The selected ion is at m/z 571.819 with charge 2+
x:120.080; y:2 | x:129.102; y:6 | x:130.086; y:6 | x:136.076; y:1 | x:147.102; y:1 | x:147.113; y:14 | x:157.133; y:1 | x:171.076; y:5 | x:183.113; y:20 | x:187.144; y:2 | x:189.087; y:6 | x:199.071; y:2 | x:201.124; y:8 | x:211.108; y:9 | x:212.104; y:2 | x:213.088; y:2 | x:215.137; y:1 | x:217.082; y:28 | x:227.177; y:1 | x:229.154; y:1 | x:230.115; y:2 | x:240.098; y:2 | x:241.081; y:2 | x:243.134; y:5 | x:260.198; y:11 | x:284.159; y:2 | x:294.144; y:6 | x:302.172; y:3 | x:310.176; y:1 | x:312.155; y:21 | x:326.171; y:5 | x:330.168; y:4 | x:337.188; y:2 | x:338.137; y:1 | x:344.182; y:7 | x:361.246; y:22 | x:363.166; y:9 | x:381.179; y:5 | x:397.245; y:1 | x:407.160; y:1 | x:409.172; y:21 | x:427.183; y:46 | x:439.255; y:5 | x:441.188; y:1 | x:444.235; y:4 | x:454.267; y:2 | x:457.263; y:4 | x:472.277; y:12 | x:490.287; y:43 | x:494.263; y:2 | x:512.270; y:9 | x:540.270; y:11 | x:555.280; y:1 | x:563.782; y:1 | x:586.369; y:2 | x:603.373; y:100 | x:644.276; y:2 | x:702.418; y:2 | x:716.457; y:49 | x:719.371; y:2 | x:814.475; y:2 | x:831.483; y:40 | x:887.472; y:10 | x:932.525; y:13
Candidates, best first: {"[Gln->pyro-Glu]-QVTDIIETLK": "99%"}
Mods: cyclisation to pyroglutamate on the N-terminus | Bonds covered: 8 of 9 | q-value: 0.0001 | Precursor neutral mass: 1141.623 Da | Order taken from the database: Q1-V2
Matched peaks: 147.113 is y1, 260.198 is y2, 361.246 is y3, 490.287 is y4, 603.373 is y5, 716.457 is y6, 831.483 is y7, 932.525 is y8, 211.108 is b2, 312.155 is b3, 427.183 is b4, 540.270 is b5, 129.102 is y1-18, 130.086 is y1-17, 472.277 is y4-18, 294.144 is b3-18, 409.172 is b4-18, 183.113 is a2, 284.159 is a3, 512.270 is a5, 187.144 is TL-28 internal, 189.087 is TD-28 internal, 199.071 is TD-18 internal, 201.124 is VT internal, 215.137 is TL internal, 217.082 is TD internal, 227.177 is II internal, 243.134 is IE internal, 326.171 is IET-18 internal, 330.168 is TDI internal, 344.182 is IET internal, 457.263 is IIET internal

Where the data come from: Organisms in this study: Spodoptera frugiperda and Trichoplusia ni. Experimental condition: strain: High Five; material: cells; extract: tryptic peptides, high pH reversed-phase prefractionated; method: MaxQuant Andromeda peak list, HCD FTMS. Proteolytic enzyme: trypsin. These are deconvoluted peaks, so an ion of higher charge, the precursor included, can appear at its 1+ m/z.